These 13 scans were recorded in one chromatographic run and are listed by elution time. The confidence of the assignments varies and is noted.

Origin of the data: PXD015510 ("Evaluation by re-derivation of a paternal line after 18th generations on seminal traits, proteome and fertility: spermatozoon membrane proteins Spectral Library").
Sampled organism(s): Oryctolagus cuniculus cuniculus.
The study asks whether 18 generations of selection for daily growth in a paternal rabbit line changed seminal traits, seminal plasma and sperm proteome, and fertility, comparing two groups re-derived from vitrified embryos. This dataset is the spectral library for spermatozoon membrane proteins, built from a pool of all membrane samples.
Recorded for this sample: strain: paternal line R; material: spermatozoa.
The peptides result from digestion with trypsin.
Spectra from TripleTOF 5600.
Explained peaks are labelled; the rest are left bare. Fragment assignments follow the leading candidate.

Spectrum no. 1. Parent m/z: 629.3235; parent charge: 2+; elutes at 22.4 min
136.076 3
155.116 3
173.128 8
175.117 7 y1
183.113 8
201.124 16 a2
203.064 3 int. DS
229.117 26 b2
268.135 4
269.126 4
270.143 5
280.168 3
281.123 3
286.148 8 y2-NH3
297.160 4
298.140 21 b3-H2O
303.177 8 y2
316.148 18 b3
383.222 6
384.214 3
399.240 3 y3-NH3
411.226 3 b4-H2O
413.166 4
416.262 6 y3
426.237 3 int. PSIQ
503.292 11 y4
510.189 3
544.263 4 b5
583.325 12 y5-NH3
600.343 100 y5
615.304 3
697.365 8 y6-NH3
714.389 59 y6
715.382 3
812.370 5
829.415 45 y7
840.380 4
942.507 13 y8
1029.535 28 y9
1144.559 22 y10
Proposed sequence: LDSLDNPSIQR (99%)
Mods: none
Calculated monoisotopic mass: 1256.6361 Da
Bonds covered: 10 of 10
Protein's organism: Oryctolagus cuniculus

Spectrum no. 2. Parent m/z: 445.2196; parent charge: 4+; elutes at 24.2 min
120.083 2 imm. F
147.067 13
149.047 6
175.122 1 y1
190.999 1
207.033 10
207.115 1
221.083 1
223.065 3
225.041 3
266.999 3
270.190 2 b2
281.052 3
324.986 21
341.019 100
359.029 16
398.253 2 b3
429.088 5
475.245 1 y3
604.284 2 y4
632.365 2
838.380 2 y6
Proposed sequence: RLQQEDGISFEYHR (90%)
Mods: none
Calculated monoisotopic mass: 1776.8543 Da
Bonds covered: 6 of 13
Protein's organism: Oryctolagus cuniculus

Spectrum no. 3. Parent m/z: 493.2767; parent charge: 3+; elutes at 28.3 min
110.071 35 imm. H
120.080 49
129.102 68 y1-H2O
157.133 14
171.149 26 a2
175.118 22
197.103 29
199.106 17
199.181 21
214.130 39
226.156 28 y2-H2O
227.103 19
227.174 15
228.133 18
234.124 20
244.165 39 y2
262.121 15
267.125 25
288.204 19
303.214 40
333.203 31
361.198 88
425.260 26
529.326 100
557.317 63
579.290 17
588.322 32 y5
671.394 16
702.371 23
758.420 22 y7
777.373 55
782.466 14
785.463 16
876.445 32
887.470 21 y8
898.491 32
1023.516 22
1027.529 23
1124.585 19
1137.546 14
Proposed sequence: VVLAAHEGLLC[+57.0215]APK (90%)
Mods: carbamidomethylation on C11
Calculated monoisotopic mass: 1476.8123 Da
Bonds covered: 4 of 13
Protein's organism: Oryctolagus cuniculus

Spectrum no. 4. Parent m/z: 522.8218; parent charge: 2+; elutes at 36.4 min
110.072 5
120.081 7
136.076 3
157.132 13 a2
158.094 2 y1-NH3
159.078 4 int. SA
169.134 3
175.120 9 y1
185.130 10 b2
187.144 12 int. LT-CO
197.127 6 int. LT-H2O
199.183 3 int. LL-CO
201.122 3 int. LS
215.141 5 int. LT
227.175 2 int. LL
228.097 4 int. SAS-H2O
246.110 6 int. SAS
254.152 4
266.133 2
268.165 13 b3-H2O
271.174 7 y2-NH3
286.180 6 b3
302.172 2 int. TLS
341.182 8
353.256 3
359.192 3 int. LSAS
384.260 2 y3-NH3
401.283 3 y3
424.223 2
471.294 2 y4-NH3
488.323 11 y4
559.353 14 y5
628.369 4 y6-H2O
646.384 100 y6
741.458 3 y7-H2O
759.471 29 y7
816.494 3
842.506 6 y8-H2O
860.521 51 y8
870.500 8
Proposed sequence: ALTLSASLLR (99%)
Mods: none
Calculated monoisotopic mass: 1043.6339 Da
Bonds covered: 7 of 9
Protein's organism: Oryctolagus cuniculus

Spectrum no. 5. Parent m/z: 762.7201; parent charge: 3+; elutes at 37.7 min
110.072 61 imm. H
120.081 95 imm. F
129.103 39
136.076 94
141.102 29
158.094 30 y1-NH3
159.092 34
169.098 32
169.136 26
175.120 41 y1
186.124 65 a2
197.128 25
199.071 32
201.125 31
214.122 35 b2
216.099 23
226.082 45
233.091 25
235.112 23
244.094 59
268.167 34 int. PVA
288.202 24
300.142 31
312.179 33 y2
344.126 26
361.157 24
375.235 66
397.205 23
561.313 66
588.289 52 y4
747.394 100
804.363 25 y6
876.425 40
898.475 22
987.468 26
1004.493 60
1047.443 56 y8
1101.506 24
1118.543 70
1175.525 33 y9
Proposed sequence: NVLFQPVAELKNETDFEHR (90%)
Mods: none
Calculated monoisotopic mass: 2285.1440 Da
Bonds covered: 7 of 18
Protein's organism: Oryctolagus cuniculus

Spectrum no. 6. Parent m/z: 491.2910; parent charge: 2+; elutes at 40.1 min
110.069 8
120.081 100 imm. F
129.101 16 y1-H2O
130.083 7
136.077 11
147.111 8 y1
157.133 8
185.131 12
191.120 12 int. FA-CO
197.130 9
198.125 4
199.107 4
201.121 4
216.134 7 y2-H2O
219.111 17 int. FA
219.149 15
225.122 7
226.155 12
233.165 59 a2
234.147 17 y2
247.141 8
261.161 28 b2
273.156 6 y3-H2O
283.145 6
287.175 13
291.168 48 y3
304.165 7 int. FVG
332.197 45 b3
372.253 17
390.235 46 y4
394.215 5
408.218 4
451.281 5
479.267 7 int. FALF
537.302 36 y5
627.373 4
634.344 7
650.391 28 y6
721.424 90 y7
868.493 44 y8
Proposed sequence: IFALFVGSK (99%)
Mods: none
Calculated monoisotopic mass: 980.5695 Da
Bonds covered: 8 of 8
Protein's organism: Oryctolagus cuniculus

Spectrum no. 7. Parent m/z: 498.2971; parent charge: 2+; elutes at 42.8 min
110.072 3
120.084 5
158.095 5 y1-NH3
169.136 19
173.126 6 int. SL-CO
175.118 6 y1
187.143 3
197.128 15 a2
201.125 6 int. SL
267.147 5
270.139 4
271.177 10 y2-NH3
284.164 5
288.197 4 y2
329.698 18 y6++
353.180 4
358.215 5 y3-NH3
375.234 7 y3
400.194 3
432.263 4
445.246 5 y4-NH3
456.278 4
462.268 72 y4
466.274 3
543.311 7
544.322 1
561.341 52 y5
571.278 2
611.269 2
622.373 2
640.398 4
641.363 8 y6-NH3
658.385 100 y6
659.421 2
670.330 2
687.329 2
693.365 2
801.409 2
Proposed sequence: [-17.0265]-QLIPVSSLR (99%)
Mods: cyclisation to pyroglutamate on the N-terminus
Calculated monoisotopic mass: 994.5811 Da
Bonds covered: 6 of 8
Protein's organism: Oryctolagus cuniculus

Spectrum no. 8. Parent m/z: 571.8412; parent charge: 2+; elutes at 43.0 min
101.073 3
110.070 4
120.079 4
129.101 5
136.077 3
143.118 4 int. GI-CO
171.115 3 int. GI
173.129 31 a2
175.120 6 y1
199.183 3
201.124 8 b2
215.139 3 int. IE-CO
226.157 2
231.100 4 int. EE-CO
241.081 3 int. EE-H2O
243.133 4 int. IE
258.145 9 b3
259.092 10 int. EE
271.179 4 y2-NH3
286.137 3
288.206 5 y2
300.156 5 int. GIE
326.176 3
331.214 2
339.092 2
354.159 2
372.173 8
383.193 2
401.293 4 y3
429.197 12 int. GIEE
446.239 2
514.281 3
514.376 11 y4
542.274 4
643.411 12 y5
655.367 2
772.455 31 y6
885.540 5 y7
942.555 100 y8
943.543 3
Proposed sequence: TVGIEELILR (99%)
Mods: none
Calculated monoisotopic mass: 1141.6707 Da
Bonds covered: 8 of 9
Protein's organism: Oryctolagus cuniculus

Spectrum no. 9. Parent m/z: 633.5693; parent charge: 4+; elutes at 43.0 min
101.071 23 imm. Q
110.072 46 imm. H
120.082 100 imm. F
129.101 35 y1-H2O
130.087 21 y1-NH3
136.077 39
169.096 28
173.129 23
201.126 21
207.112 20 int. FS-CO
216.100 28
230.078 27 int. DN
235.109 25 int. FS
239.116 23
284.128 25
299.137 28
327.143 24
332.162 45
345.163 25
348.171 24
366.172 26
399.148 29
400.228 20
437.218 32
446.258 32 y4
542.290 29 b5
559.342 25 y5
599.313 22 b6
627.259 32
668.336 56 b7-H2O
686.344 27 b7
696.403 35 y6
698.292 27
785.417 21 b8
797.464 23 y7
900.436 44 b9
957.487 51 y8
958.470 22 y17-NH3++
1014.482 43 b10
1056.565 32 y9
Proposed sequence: KVNAEGSVDNVFSQVC[+57.0215]THLDALK (99%)
Mods: carbamidomethylation on C16
Calculated monoisotopic mass: 2530.2486 Da
Bonds covered: 12 of 22
Protein's organism: Oryctolagus cuniculus

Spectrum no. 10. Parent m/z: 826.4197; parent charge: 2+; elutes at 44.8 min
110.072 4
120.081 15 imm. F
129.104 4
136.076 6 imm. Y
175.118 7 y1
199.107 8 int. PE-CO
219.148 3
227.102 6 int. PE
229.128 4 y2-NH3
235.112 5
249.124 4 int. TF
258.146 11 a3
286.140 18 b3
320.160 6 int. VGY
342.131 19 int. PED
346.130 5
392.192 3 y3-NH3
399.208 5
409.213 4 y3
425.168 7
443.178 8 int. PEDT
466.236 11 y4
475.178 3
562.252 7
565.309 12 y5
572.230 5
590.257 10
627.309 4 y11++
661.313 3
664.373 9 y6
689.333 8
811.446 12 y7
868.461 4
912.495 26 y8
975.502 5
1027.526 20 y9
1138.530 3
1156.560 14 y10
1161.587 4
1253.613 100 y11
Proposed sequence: DGLLPEDTFVVGYAR (99%)
Mods: none
Calculated monoisotopic mass: 1650.8253 Da
Bonds covered: 11 of 14
Protein's organism: Oryctolagus cuniculus

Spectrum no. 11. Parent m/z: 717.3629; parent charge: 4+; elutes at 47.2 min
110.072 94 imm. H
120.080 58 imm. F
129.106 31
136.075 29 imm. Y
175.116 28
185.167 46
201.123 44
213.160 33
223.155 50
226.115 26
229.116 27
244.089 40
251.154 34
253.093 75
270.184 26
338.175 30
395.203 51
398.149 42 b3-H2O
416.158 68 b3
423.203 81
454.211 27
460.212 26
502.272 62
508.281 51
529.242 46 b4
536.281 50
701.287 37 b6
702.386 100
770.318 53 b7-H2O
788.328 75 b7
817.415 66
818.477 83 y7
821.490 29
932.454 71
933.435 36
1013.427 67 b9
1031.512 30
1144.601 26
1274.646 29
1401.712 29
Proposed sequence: YDHLGDSPQILQDIASGTHPFSQVLK (60%)

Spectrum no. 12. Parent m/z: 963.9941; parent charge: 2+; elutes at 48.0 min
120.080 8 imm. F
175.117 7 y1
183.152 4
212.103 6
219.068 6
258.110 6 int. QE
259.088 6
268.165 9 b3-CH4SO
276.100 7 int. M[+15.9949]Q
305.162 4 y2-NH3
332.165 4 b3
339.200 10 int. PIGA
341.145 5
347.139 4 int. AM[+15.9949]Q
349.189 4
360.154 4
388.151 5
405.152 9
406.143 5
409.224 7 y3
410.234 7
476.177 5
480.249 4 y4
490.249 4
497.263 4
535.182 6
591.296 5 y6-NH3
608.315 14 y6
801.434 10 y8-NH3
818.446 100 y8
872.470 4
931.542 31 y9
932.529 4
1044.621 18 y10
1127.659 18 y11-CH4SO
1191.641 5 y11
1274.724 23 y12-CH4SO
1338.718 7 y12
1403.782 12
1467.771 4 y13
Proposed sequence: LAM[+15.9949]QEFM[+15.9949]ILPIGAASFR (99%)
Mods: oxidation on M3 and oxidation on M7
Calculated monoisotopic mass: 1925.9743 Da
Bonds covered: 11 of 16
Protein's organism: Oryctolagus cuniculus

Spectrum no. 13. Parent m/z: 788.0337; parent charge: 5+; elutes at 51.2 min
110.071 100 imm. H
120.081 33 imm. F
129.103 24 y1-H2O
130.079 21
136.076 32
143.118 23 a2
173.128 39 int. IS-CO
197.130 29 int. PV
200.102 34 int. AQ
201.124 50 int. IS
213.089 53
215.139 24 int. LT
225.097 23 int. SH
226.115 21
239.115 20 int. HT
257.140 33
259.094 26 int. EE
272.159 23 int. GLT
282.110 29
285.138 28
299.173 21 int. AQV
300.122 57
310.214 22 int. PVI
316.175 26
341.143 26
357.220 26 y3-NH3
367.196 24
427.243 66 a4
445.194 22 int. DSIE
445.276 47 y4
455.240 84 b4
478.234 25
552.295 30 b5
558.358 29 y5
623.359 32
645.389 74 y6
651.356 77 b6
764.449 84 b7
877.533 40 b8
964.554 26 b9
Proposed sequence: GIFHPVIISPDSIEELNVVSHTHSGLTLGAGLSLAQVK (60%)